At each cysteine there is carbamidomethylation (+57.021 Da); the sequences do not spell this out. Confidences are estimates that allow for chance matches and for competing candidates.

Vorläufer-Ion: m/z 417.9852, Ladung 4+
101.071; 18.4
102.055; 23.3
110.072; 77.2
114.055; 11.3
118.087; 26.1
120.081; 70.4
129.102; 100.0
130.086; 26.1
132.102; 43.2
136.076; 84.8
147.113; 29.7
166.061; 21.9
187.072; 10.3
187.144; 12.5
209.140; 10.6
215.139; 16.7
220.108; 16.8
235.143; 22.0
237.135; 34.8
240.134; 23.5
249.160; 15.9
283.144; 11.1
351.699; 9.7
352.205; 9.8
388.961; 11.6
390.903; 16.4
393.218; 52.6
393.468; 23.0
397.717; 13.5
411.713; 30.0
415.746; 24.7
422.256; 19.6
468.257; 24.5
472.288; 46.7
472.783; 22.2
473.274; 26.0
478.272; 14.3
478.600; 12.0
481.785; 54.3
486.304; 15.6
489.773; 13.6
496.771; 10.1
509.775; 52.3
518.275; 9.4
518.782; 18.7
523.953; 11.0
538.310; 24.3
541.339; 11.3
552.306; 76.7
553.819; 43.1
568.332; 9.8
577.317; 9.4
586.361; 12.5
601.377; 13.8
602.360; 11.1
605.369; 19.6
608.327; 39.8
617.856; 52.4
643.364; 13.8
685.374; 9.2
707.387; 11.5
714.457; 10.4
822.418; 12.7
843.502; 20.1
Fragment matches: 147.11 y(1), 601.38 y(5), 714.46 y(6), 843.50 y(7), 422.26 y(7) 2+, 486.30 y(8) 2+, 390.90 y(10) 3+, 643.36 y(11) 2+, 478.27 y(12) 3+, 523.95 y(13) 3+, 393.22 y(13) 4+, 237.14 b(2), 129.10 y(1)-H2O, 130.09 y(1)-NH3, 209.14 a(2), 101.07 immonium Q, 102.06 immonium E, 110.07 immonium H, 120.08 immonium F, 393.47 y(13) 4+ 13C
Call: VHFDAQKEIVRAQK
P(correct): 0.99
Also possible: -
Precursor error: +0.6 ppm
Explained intensity: 36%
Bonds covered: 9 of 13
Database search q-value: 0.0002
Order not fixed by the main ion series: A5-Q6, V10-Q13

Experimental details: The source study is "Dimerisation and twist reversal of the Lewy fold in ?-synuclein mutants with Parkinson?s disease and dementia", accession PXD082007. The sample was taken from Homo sapiens. The sample: material: brain; extract: sarkosyl-insoluble fraction; method: label-free LC-MS/MS, Q Exactive Plus. Cleaved with trypsin. The spectra were recorded with HCD fragmentation.